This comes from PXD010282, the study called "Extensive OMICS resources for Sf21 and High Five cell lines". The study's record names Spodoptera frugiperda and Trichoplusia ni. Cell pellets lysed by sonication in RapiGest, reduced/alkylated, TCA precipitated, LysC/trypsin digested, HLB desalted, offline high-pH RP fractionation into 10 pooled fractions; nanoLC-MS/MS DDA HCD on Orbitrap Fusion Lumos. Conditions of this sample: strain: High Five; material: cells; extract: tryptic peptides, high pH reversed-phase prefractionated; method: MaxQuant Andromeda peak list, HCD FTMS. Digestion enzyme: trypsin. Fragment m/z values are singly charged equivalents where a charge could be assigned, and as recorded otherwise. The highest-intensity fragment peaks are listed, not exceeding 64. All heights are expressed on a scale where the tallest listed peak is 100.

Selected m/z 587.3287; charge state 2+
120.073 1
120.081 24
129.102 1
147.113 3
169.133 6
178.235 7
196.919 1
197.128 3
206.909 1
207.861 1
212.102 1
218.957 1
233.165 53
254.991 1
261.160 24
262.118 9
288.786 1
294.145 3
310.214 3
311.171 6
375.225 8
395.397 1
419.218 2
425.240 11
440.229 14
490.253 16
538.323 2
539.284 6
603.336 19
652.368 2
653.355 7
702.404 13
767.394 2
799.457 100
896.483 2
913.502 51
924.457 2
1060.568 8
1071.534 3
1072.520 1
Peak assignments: 120.08 imm(F) | 129.10 y1-H2O | 147.11 y1 | 169.13 internal-PV-CO | 197.13 internal-PV | 212.10 internal-NP | 233.17 a2 | 261.16 b2 | 262.12 internal-FN | 310.21 internal-PVL | 311.17 internal-NPV | 375.23 y3 | 425.24 internal-PVLN(+0.98) | 490.25 y4 | 538.32 internal-PVLN(+0.98)L | 603.34 y5 | 653.36 internal-PVLN(+0.98)LD | 702.40 y6 | 799.46 y7 | 913.50 y8 | 1060.57 y9
Proposed peptides:
* LFNPVLN(+0.98)LDK	99%
Modifications: deamidation on N7
Chemical formula: C55H88N12O16
Precursor error: -1.1 ppm
Matched intensity: 88%
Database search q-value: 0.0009
Observed mass: 1172.643 Da